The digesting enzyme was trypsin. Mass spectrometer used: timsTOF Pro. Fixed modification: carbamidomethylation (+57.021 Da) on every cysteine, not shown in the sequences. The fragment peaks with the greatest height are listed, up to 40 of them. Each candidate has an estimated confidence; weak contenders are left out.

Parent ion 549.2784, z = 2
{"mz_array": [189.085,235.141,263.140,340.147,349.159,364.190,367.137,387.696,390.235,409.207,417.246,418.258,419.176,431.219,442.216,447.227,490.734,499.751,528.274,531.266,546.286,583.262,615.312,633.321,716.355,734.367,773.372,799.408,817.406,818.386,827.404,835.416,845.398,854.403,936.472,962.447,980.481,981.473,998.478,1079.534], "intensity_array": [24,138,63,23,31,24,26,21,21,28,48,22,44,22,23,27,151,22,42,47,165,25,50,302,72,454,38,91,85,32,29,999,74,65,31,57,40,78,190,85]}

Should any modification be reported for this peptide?
No, none.

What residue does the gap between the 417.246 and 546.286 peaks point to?
The distance between the peaks is 129.040, which fits the residue mass of glutamate (E), 129.043.

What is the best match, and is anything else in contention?
VYTTSEIER
Estimated confidence: 99%

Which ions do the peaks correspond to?
835.416 is y_7, 734.367 is y_6, 633.321 is y_5, 998.478 is y_8, 546.286 is y_4, 490.734 is y_8-18(2+), 235.141 is a_2, 817.406 is y_7-18, 716.355 is y_6-18, 263.140 is b_2, 615.312 is y_5-18, 417.246 is y_3, 419.176 is TTSE internal, 528.274 is y_4-18, 818.386 is y_7-17, 409.207 is y_7-18(2+), 447.227 is b_4-18, 189.085 is TS internal, 364.190 is b_3

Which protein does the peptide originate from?
3-isopropylmalate dehydrogenase (leuB, Q9ABN3), residues 158 to 166.

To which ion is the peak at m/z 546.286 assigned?
The peak at m/z 546.286 belongs to y_4, i.e. the last 4 residues (EIER), charge 1+.

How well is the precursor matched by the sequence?
m/z (calc) = 549.2773; error = +2.0 ppm.